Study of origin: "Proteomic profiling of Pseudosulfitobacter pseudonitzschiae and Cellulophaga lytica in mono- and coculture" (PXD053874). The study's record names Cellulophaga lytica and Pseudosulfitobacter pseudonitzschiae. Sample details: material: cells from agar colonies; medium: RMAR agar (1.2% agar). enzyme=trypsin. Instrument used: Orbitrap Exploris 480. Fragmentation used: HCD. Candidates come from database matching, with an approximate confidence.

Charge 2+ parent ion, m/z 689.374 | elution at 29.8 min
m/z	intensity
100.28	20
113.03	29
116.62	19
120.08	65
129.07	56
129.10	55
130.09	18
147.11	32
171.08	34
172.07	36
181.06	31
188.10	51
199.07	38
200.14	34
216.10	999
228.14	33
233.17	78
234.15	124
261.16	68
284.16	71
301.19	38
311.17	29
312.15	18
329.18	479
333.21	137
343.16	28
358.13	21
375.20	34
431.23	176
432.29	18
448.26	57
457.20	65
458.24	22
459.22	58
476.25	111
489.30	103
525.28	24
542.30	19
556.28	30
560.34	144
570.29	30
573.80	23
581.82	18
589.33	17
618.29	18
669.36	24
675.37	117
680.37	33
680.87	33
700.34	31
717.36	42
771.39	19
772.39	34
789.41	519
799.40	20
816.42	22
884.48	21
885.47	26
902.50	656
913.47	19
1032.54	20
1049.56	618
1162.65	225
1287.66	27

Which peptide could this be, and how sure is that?
TNLFINDAGVVSK (99%)

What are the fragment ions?
147.11 (y1), 234.15 (y2), 333.21 (y3), 489.30 (y5), 560.34 (y6), 675.37 (y7), 789.41 (y8), 902.50 (y9), 1049.56 (y10), 1162.65 (y11), 581.82 (y11 2+), 216.10 (b2), 329.18 (b3), 476.25 (b4), 589.33 (b5), 129.10 (y1-H2O), 130.09 (y1-NH3), 771.39 (y8-H2O), 772.39 (y8-NH3), 884.48 (y9-H2O), 885.47 (y9-NH3), 1032.54 (y10-NH3), 199.07 (b2-NH3), 311.17 (b3-H2O), 312.15 (b3-NH3), 458.24 (b4-H2O), 459.22 (b4-NH3), 188.10 (a2), 301.19 (a3), 448.26 (a4), 680.37 (p-H2O 2+), 680.87 (p-NH3 2+), 129.07 (internal AG), 200.14 (internal NL-CO), 228.14 (internal NL), 233.17 (internal LF-CO), 261.16 (internal LF), 343.16 (internal IND), 358.13 (internal NDAG), 375.20 (internal NLF), 120.08 (imm F)

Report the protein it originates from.
3-phosphoshikimate 1-carboxyvinyltransferase (aroA, F0RDQ4, Cellulophaga lytica), residues 378 to 390.

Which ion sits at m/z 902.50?
Peak m/z 902.50 -> y9: the last 9 residues (INDAGVVSK), charge 1+.

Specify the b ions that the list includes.
b2, b3, b4 and b5.

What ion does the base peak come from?
The signal at m/z 216.10 corresponds to b2, namely the first 2 residues (TN), charge 1+.